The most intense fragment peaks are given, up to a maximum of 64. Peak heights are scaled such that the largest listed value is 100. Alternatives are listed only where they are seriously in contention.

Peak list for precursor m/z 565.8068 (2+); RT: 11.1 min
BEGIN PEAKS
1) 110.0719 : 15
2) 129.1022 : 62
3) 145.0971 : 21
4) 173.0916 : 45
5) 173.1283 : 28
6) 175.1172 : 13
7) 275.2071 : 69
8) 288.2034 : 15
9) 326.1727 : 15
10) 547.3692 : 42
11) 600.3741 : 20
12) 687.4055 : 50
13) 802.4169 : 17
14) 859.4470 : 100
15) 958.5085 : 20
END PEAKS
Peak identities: 275.2071 y2 | 600.3741 y5 | 687.4055 y6 | 802.4169 y7 | 859.4470 y8 | 958.5085 y9 | 173.0916 b2 | 129.1022 y1-H2O | 145.0971 a2 | 326.1727 PLD internal
Assignment: ATVGDSPLDKK
Confidence in the match: very high
Other candidates: none in contention
Calculated mass: 1129.5979 Da | Mass error: +1.0 ppm | Intensity explained: 79% | Bonds covered: 6 of 10 | Protein match: Aconitate hydratase, mitochondrial (acoA, Q4WLN1) | Neutral mass: 1129.599 Da | Specificity: one end was not made by the enzyme

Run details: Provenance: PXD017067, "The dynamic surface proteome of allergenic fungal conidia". The peptides result from digestion with trypsin. What were the spectra measured on? Q Exactive.